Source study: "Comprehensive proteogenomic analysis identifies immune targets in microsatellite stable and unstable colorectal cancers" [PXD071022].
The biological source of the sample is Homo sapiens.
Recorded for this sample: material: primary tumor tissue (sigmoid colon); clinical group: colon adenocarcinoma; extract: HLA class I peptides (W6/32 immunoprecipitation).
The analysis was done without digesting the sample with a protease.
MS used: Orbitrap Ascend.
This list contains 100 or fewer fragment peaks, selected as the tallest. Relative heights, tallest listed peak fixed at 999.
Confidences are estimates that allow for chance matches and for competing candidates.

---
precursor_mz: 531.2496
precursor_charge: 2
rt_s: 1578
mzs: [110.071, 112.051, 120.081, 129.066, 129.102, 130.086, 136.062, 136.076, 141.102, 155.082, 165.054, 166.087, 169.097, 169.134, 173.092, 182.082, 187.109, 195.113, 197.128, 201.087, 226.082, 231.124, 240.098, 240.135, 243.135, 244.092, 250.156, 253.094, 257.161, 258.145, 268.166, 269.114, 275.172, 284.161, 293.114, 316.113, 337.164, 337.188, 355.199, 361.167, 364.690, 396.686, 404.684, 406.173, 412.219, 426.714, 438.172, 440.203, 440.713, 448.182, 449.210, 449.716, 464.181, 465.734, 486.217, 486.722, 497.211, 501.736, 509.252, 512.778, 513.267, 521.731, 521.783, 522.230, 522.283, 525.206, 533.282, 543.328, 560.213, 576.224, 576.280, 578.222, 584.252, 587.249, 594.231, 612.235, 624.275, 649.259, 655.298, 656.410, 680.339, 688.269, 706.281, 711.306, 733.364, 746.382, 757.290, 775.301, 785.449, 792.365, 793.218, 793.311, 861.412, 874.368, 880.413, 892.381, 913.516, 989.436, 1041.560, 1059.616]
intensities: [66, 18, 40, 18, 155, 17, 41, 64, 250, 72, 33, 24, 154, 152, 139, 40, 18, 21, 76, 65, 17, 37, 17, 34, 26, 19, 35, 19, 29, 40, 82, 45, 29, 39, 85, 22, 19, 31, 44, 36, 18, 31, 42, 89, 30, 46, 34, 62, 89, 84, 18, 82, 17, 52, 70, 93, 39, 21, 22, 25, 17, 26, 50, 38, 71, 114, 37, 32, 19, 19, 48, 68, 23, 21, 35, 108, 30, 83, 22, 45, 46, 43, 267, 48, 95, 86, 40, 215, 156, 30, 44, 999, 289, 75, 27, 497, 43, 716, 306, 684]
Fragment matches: immonium H 110.071, immonium Y 136.076, a2+ 173.092, y1+ 182.082, b2+ 201.087, y2-H2O+ 293.114, b3+ 316.113, y6-H2O++ 364.690, b8++ 440.713, y3+ 448.182, b5+ 486.217, y8-H2O++ 486.722, y4+ 576.280, b7-H2O+ 733.364, y6+ 746.382, y7+ 861.412, b8+ 880.413
Top hit: AEDGLKHEY (99%)
PTMs: none; Calculated monoisotopic mass: 1060.4825 Da; Precursor error: +2.0 ppm; Explained intensity: 16%; Cleavages seen: 5 of 8; Precursor neutral mass: 1060.485 Da; Residues whose order the peaks leave open: A1-E2, G4-L5, H7-E8